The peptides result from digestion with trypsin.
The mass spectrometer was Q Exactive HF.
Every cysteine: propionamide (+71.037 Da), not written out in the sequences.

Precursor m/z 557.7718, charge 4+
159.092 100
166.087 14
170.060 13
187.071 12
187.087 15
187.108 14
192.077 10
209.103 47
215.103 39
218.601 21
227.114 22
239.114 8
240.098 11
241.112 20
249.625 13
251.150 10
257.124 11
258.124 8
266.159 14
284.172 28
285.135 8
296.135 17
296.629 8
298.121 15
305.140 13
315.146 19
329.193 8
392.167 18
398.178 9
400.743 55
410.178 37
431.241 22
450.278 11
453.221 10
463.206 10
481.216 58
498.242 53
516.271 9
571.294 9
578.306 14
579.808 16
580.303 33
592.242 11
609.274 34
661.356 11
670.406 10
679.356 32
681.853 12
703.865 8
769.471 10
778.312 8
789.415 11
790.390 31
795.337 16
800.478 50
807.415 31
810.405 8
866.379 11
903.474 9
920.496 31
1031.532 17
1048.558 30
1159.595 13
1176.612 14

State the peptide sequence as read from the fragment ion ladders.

Given a precursor m/z of 557.7718 and a charge of 4+, the neutral mass equals 2227.058 Da.

Starting from water plus a proton (19.018), the y series reads from the C-terminus:
y2 284.172: +265.154 = a gap that could be H + K
y3 431.241: +147.069 = F
y4 578.306: +147.065 = F
y5 679.356: +101.050 = T
y6 807.415: +128.059 = Q
y7 920.496: +113.081 = L/I
y8 1048.558: +128.062 = Q
y9 1176.612: +128.054 = Q
MH+ minus the last y ion: 1051.45 = a stretch that the mass alone does not identify

b ions: N-terminus first, starting mass one proton (1.007):
b2 209.103: +208.096 = a gap that could be A + H
b3 296.135: +87.032 = S
b4 410.178: +114.043 = N
b5 481.216: +71.038 = A
b6 609.274: +128.058 = Q
b ion 795.337: +186.063 = a gap that could be W, or A + D, or E + G
b ion 866.379: +71.042 = A

Between the cleavages of b 866.379 and y 1176.612, by the precursor mass: 186.08 = W

Partial sequence: (208.096 Da)SNAQ(186.063 Da)AWQQLQTFF(265.154 Da). Each L may be isoleucine.

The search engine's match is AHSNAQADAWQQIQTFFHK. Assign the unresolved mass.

208.096 = AH (calculated 208.096)
186.063 = AD (calculated 186.064)
265.154 = HK (calculated 265.154)
The peptide's calculated mass is 2227.056 Da.

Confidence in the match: near certain, 99%
Labelled peaks: 159.092 is Imm-W; 187.071 is internal-AD; 209.103 is b2; 241.112 is b5^2; 257.124 is internal-QQ; 258.124 is internal-AW; 266.159 is y2-H2O; 284.172 is y2; 285.135 is internal-FH; 296.135 is b3; 296.629 is b6-NH3^2; 305.140 is b6^2; 315.146 is internal-WQ; 392.167 is b4-H2O; 410.178 is b4; 431.241 is y3; 453.221 is a5; 463.206 is b5-H2O; 481.216 is b5; 516.271 is y8-NH3^2; 578.306 is y4; 579.808 is y9-H2O^2; 580.303 is y9-NH3^2; 592.242 is b6-NH3; 609.274 is b6; 679.356 is y5; 681.853 is y10^2; 778.312 is b8-NH3; 790.390 is y6-NH3; 795.337 is b8; 807.415 is y6; 810.405 is y13^2; 866.379 is b9; 903.474 is y7-NH3; 920.496 is y7; 1031.532 is y8-NH3; 1048.558 is y8; 1159.595 is y9-NH3; 1176.612 is y9